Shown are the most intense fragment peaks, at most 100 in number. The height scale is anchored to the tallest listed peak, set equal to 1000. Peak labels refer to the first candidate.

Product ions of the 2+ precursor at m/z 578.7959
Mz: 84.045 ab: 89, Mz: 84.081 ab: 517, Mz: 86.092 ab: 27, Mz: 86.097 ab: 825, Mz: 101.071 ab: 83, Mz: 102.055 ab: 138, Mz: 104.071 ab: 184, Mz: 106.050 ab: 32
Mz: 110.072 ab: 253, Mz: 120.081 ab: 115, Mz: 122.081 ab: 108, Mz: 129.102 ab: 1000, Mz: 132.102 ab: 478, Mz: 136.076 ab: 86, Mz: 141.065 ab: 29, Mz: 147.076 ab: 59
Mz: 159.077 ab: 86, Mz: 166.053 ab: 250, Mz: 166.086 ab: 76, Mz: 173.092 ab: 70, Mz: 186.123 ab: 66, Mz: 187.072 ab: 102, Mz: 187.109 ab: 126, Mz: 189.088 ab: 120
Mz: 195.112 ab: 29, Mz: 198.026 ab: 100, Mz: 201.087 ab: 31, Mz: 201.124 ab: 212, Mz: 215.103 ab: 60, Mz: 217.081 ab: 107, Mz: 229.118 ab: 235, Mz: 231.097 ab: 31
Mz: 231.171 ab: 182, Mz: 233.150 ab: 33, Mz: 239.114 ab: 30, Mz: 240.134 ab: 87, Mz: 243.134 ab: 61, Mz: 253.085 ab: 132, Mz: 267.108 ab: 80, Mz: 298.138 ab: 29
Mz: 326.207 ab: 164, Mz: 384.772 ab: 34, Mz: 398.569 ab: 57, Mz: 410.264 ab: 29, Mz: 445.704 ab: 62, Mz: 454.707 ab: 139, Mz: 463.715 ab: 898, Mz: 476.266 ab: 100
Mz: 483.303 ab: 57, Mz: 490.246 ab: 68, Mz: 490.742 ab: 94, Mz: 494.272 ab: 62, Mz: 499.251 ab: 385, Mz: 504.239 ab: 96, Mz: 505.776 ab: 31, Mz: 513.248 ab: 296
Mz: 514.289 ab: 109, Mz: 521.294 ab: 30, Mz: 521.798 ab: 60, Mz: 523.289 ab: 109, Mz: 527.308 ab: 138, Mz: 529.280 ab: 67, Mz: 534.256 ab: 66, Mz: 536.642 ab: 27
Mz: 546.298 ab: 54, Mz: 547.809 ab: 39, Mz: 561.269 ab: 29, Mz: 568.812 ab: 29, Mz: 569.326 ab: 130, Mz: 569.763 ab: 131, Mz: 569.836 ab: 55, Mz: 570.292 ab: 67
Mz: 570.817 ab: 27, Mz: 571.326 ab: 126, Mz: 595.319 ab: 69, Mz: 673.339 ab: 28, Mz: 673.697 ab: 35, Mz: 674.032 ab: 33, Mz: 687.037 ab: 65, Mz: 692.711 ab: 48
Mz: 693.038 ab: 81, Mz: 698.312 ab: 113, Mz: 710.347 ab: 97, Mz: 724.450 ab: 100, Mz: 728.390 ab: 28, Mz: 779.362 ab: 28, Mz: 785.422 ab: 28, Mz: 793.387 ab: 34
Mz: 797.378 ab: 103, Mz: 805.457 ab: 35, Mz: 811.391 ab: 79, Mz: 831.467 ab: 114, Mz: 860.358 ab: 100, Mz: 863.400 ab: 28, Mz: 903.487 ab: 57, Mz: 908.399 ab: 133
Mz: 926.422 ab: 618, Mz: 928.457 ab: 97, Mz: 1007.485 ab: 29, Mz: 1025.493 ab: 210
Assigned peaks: y1 = 132.10, y2 = 231.17, b2 = 229.12, b4 = 494.27, b5 = 595.32, b6 = 710.35, b7 = 811.39, b8 = 926.42, b8++ = 463.72, b9 = 1025.49, b9++ = 513.25, b4-H2O = 476.27, b7-H2O = 793.39, b8-H2O++ = 454.71, b9-H2O = 1007.49, b9-H2O++ = 504.24, a2 = 201.12, int(DV-CO) = 187.11, int(TD-CO) = 189.09, int(DV) = 215.10, int(TD) = 217.08, int(HT) = 239.11, E-H2O immonium = 84.05, K-NH3 immonium = 84.08, L/I immonium = 86.10, E immonium = 102.06, H immonium = 110.07
Call: VEKHTDTDVL (prob. 0.99)
Modifications: none | Mass error: +0.1 ppm | Explained intensity: 48% | Protein's organism: Homo sapiens | Residues the ladder does not order: V1-E2, K3-H4

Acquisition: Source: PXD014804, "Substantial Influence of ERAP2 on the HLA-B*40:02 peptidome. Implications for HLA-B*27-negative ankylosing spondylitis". Source species: Homo sapiens. The sample: strain: HMy2.C1R transfected with HLA-B*40:02; material: B lymphoblastoid cells; extract: HLA class I-bound peptides (W6/32 immunoaffinity, acid elution). Note that the peptides were measured with no protease digestion. The peptide ions were fragmented by HCD; the mass spectrometer was Q Exactive.